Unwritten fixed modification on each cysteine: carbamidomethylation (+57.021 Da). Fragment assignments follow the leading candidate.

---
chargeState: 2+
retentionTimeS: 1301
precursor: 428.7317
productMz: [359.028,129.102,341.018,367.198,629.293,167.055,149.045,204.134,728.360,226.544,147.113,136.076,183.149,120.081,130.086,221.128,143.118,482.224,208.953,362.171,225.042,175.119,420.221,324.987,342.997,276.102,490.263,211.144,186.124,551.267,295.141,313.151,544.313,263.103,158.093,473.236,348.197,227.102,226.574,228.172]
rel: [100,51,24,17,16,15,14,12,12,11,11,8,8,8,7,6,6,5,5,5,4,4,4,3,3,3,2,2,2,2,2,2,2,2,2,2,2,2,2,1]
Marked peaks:
147.113: y1 +K
204.134: y2 +G
367.198: y3 +Y
482.224: y4 +D
629.293: y5 +F
728.360: y6 +V
228.172: b2 +KV
490.263: b4 +FD
129.102: y1-H2O
130.086: y1-NH3
186.124: y2-H2O
211.144: b2-NH3
473.236: b4-NH3
420.221: parent-NH3(2+)
362.171: VFD internal
120.081: imm F
136.076: imm Y
Top candidate: KVFDYGK, 99%
Calculated monoisotopic mass: 855.4491 Da
Error: -0.2 ppm
Matched intensity: 43%
Backbone bonds with an ion: 6 of 6
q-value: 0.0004
Observed mass: 855.449 Da
Residues the ladder does not order: none

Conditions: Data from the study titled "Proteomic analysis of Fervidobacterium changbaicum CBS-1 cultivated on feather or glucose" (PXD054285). The sample was sourced from Fervidobacterium changbaicum. The sample: strain: CBS-1; genome: CP026721. Peptides were produced with trypsin as the protease. Instrument: Orbitrap Exploris 480.